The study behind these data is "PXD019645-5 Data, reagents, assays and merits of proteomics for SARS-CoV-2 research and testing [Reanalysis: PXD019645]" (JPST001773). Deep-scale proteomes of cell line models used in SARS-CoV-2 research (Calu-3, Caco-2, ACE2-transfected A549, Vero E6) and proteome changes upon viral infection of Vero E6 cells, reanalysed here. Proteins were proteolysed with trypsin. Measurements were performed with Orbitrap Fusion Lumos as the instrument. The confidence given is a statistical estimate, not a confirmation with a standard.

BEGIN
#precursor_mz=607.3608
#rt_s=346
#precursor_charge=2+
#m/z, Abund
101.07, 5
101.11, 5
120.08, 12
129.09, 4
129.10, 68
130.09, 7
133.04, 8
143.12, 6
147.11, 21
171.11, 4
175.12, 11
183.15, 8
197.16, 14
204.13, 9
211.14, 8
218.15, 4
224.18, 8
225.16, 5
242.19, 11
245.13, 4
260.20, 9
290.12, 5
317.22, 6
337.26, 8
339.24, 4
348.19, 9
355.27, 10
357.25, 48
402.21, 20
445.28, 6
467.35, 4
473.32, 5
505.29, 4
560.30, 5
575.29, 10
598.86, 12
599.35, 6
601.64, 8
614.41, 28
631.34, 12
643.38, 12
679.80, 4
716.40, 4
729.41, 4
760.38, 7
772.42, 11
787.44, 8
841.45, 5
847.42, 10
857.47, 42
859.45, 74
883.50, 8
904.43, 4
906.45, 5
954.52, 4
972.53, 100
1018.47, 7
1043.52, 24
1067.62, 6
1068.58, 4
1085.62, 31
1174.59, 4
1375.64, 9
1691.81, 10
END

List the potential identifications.
1. KLLSESAQPLK	99%

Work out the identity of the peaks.
- 101.07: immonium Q
- 101.11: a1+
- 129.10: y1-H2O+
- 130.09: y1-NH3+
- 147.11: y1+
- 183.15: PL-CO internal
- 211.14: PL internal
- 224.18: b2-H2O+
- 225.16: b2-NH3+
- 242.19: b2+
- 260.20: y2+
- 337.26: b3-H2O+
- 339.24: y3-H2O+
- 355.27: b3+
- 357.25: y3+
- 643.38: y6+
- 729.41: b7+
- 772.42: y7+
- 841.45: y8-H2O+
- 857.47: b8+
- 859.45: y8+
- 954.52: b9+
- 972.53: y9+
- 1067.62: b10+
- 1068.58: y10-NH3+
- 1085.62: y10+

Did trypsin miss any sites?
1 missed: after K1.

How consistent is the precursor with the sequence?
Error -0.6 ppm vs. calculated m/z 607.3612.

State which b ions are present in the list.
b2, b3, b7, b8, b9 and b10.